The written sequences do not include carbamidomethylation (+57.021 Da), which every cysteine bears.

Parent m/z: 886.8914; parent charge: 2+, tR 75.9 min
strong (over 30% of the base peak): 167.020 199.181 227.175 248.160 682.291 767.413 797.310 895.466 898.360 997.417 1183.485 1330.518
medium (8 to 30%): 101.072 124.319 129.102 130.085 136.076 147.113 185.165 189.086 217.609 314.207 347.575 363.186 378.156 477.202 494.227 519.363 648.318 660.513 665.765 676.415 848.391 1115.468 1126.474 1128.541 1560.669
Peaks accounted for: a2 = 199.18, y8 = 898.36, y6 = 682.29, y11 = 1183.49, b2 = 227.18, y2 = 248.16, y9 = 997.42, y7 = 797.31, y12 = 1330.52, y4 = 494.23, y1 = 147.11, y10 = 1126.47, y1-H2O = 129.10, y3 = 363.19, b3 = 314.21, y4-NH3 = 477.20, y12++ = 665.77, y1-NH3 = 130.09
Peptide candidates:
  ILSEM[+15.9949]GEVTDGMMDTK, probability 99%
Mods: oxidation on M5 | Chemical formula: C71H121N17O29S3 | Mass error: +0.2 ppm | Share of listed intensity explained: 65% | Bonds covered: 13 of 15 | From protein: PAT complex subunit CCDC47 (CCDC47, Q96A33) | Residues the ladder does not order: G11-M12

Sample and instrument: Sample from Homo sapiens. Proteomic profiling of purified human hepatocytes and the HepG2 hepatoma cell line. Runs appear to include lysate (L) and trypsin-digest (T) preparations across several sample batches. Fragmentation: HCD.